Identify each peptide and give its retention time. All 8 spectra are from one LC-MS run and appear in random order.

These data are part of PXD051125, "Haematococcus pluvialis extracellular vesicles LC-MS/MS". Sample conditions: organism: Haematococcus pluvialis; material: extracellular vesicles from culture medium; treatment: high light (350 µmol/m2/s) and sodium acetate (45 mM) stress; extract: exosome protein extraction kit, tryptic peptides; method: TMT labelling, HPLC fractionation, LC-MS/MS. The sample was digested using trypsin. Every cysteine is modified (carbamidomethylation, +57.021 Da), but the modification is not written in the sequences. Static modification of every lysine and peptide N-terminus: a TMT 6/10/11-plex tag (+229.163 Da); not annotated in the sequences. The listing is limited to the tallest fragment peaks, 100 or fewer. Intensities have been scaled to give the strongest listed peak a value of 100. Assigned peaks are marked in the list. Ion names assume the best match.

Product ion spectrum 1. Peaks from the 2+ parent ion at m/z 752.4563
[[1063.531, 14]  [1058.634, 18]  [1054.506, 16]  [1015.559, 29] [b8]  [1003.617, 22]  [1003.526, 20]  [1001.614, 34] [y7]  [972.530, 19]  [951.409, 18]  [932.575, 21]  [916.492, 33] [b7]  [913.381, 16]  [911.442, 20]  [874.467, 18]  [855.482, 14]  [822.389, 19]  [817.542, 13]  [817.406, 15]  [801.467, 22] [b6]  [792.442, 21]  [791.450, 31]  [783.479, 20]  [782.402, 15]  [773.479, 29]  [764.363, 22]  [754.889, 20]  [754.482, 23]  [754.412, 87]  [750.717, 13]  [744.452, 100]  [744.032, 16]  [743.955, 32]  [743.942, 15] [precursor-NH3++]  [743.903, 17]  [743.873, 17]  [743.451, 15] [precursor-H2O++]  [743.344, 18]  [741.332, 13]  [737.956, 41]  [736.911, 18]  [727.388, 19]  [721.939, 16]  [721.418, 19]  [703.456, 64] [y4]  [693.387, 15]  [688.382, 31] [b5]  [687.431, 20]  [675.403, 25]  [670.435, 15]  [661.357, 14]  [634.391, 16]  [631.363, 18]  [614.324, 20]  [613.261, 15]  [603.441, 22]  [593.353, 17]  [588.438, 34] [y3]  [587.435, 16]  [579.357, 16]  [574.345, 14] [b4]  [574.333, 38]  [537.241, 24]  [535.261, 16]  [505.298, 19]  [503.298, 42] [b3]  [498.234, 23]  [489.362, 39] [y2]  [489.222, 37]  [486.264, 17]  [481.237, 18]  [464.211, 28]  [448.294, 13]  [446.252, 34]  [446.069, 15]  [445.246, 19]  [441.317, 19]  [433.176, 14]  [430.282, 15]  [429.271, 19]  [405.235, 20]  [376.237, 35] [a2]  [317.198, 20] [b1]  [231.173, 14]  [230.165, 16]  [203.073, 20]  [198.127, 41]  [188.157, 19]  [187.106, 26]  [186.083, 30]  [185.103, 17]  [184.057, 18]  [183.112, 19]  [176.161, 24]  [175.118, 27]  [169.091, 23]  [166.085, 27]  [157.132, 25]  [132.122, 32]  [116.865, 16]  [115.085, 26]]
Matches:
  SSVANIDVLK (confidence 0.99)
RT (min): 37.4

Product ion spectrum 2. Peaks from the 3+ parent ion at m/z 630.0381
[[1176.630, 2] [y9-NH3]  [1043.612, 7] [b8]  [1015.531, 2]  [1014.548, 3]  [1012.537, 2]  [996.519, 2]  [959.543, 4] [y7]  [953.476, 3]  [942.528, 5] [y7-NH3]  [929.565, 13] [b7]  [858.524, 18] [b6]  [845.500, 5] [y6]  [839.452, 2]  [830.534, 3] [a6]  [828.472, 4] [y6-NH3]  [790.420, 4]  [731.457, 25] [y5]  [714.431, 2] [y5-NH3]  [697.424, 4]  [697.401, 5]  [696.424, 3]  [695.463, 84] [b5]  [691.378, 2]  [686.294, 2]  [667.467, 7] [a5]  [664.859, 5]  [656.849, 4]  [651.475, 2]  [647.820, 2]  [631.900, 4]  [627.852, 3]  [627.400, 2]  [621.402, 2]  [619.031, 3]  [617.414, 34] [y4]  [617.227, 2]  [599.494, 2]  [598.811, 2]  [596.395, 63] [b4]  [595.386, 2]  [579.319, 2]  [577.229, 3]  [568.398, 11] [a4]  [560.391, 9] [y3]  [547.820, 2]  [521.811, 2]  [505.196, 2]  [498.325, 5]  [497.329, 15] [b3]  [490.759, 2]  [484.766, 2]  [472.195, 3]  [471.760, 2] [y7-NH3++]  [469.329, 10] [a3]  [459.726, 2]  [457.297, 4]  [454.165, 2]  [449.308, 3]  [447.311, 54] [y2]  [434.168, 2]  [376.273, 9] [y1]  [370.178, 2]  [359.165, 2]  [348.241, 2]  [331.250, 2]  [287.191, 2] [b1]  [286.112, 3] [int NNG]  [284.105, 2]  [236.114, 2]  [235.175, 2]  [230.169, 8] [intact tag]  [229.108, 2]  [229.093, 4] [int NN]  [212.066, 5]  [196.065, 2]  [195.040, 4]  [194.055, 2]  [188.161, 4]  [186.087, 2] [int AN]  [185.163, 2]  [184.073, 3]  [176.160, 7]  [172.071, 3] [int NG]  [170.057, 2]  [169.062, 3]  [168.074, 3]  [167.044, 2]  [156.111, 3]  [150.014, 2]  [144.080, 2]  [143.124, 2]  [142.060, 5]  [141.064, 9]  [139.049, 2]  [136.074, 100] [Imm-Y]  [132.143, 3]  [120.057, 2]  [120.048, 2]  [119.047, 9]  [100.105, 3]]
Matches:
  GPLVVYANNNGIAK (confidence 0.99)
RT (min): 37.9

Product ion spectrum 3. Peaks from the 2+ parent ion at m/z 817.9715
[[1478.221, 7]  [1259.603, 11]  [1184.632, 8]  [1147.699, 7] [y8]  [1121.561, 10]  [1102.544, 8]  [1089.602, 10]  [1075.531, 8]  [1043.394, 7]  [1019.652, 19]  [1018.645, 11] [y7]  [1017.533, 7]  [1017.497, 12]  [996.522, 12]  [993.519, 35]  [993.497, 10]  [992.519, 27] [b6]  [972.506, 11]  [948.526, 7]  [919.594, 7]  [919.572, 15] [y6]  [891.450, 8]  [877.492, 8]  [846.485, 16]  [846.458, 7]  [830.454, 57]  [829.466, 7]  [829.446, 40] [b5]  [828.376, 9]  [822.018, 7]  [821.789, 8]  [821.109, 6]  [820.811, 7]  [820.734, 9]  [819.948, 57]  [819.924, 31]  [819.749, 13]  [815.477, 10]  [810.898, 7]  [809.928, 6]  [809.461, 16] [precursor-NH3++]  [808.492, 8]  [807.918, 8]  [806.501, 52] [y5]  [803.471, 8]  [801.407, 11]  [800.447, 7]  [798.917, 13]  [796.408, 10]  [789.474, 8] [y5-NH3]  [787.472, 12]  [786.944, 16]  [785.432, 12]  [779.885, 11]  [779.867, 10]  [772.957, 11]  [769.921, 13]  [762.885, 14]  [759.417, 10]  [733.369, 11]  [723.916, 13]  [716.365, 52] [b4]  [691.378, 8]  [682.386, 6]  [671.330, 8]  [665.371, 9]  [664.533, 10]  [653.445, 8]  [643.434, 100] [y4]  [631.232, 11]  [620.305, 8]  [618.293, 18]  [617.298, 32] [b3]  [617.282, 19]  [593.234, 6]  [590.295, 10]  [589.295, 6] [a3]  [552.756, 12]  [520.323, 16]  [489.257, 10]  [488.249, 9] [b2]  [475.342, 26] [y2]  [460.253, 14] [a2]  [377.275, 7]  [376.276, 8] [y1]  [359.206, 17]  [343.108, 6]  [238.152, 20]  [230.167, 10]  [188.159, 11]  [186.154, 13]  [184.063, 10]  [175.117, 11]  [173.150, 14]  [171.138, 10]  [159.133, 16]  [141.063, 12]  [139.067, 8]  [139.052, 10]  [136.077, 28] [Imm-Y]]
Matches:
  EEEVLYPAVK (confidence 0.99)
RT (min): 36.0

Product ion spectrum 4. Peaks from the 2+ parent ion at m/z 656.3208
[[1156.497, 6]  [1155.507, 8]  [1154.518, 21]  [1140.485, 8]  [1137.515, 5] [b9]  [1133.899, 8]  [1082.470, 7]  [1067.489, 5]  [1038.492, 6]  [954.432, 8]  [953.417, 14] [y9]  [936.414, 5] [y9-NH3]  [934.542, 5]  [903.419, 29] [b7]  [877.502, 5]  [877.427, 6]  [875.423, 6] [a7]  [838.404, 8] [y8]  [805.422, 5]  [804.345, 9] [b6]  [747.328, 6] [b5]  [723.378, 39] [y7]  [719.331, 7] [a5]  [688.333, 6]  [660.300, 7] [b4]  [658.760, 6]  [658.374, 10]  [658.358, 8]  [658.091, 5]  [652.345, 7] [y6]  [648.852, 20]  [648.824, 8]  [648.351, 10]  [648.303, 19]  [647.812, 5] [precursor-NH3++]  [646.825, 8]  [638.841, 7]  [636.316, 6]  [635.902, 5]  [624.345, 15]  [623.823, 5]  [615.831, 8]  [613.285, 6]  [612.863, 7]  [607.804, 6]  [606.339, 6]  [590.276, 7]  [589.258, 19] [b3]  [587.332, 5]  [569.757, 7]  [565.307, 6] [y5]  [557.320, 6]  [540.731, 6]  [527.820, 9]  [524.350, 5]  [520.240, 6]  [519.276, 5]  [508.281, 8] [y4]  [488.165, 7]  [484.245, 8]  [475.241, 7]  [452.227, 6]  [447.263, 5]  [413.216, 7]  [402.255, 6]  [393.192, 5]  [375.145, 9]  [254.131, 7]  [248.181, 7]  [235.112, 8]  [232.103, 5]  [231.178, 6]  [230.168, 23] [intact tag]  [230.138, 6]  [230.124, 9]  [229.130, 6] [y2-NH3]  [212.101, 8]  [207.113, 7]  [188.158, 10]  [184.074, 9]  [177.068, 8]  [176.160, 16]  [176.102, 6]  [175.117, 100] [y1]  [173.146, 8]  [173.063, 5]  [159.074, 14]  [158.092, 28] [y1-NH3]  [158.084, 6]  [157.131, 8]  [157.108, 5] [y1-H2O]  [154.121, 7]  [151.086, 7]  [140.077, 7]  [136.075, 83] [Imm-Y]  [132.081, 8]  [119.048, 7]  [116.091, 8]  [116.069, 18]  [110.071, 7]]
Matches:
  EDDASGVYAR (confidence 0.99)
RT (min): 14.3

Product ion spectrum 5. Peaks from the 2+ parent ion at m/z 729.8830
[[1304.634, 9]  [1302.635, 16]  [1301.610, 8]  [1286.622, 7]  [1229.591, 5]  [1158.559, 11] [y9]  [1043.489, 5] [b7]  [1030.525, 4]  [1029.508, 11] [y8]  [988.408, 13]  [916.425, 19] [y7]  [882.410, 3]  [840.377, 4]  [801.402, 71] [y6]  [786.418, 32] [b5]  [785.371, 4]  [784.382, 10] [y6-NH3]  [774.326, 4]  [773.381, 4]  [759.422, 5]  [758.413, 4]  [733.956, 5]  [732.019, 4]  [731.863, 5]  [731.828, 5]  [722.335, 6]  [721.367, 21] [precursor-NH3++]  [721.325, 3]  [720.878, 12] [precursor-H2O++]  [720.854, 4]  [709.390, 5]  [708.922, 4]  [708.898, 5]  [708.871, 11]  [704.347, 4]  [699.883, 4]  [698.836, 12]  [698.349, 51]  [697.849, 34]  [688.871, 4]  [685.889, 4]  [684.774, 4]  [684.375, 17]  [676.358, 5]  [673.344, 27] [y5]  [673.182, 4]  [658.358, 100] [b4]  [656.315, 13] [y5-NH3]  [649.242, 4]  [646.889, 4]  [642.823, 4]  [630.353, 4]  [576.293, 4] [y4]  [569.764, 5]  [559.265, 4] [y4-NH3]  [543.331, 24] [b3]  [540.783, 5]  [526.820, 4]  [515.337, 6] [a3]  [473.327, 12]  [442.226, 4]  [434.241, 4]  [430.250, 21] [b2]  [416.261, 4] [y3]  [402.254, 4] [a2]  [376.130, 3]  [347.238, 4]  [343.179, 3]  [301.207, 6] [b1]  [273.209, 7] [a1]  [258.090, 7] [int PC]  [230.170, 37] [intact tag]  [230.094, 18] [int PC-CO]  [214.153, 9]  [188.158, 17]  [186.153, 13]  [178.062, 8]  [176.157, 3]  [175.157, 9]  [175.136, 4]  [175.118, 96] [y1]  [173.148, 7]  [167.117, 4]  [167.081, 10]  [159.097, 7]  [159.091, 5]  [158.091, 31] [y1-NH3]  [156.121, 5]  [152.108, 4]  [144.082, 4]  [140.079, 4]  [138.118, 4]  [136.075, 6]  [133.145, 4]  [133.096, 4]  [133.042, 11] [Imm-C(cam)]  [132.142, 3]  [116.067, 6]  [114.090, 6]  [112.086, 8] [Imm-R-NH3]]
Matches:
  AELDQPCQLR (confidence 0.99)
RT (min): 23.2

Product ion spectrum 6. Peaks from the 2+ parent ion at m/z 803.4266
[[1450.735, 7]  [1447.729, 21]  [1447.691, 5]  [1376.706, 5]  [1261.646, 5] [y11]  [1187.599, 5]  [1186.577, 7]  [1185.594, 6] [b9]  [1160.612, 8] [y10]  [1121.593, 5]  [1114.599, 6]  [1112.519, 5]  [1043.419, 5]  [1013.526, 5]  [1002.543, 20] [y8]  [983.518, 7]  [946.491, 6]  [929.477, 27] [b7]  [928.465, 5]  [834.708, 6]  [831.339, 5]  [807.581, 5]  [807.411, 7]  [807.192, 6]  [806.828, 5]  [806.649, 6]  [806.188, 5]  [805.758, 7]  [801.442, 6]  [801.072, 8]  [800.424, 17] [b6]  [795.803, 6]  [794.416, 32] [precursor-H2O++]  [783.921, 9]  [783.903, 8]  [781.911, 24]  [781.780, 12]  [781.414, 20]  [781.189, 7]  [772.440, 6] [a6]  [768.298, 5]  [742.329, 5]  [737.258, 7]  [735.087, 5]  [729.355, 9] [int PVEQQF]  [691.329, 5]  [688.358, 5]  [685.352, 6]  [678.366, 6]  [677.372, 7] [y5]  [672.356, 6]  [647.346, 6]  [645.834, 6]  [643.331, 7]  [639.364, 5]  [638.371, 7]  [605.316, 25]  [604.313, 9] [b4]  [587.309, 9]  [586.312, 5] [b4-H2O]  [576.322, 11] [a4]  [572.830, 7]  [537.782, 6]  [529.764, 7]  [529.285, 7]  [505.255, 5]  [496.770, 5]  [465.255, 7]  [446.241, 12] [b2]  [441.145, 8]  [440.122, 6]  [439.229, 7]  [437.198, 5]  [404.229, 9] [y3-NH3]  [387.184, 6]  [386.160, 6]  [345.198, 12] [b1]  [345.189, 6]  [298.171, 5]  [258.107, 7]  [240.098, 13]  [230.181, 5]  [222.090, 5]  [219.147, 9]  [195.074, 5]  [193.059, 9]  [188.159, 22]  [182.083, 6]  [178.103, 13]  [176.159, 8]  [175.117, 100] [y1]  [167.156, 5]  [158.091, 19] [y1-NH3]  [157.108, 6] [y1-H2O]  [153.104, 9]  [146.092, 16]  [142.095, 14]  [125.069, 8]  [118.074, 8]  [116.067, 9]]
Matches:
  DTGTPVEQQFVR (confidence 0.99)
RT (min): 26.2

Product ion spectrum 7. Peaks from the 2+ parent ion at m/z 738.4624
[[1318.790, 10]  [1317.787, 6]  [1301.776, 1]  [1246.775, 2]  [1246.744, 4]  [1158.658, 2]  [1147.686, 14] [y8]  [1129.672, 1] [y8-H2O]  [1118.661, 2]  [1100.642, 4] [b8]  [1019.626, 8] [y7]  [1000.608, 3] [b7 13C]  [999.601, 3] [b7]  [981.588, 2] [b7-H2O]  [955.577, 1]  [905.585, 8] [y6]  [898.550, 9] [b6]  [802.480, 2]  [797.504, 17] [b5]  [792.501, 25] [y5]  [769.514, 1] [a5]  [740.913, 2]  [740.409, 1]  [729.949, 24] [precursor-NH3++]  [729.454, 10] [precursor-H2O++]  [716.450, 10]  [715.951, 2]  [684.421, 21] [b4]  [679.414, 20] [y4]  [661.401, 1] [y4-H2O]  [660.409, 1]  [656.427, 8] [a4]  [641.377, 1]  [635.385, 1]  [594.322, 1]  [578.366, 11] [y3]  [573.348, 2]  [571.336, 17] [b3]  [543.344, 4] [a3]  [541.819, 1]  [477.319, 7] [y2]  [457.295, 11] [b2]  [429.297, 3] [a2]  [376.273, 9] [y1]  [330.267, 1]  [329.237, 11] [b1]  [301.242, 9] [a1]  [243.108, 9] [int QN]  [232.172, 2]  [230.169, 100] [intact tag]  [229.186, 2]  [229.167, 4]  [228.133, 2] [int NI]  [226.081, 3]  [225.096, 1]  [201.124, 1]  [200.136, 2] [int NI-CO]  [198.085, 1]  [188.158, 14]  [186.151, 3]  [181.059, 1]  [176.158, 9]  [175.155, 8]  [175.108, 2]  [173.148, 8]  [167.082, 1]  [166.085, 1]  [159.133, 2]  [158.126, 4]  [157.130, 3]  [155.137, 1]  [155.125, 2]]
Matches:
  VQNILTTTK (confidence 0.99)
RT (min): 35.6

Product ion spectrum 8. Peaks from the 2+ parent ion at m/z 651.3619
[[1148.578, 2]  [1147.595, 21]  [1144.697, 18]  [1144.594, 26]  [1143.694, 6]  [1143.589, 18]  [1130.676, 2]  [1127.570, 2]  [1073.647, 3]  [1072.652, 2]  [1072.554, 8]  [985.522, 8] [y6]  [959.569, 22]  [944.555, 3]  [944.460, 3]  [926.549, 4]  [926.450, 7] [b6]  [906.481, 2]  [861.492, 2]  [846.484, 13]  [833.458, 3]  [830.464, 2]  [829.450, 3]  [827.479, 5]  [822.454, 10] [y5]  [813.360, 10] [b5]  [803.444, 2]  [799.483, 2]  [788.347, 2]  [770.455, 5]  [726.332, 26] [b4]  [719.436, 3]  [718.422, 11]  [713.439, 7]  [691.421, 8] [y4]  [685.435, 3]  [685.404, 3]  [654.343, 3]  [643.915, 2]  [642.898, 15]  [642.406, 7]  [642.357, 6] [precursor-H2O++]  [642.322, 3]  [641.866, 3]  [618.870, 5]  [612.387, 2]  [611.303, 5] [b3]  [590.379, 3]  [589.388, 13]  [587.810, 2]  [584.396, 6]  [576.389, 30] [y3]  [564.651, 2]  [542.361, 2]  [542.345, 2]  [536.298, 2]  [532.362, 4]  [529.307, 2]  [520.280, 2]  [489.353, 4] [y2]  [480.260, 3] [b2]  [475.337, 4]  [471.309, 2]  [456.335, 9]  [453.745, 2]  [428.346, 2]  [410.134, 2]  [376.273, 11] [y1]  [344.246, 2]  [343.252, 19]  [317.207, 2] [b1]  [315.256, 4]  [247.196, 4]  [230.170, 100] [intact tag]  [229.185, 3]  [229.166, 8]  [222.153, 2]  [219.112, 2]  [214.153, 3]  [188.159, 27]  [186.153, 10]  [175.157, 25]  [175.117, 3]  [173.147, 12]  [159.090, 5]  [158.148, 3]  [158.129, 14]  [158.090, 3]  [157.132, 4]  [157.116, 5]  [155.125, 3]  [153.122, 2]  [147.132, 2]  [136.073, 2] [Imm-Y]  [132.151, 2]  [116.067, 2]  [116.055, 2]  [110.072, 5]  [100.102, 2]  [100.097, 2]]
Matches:
  SYMDSLK (confidence 0.99)
Probable co-eluting peptide: ILQEGGVK, 2+, precursor 651.41. Ions: b2 (456.335) | y3 (532.362) | b3 (584.396) | y4 (589.388) | b4 (713.439) | y5 (718.422) | b5 (770.455) | b6 (827.479) | y6 (846.484) | b7 (926.549) | y7 (959.569)
RT (min): 30.6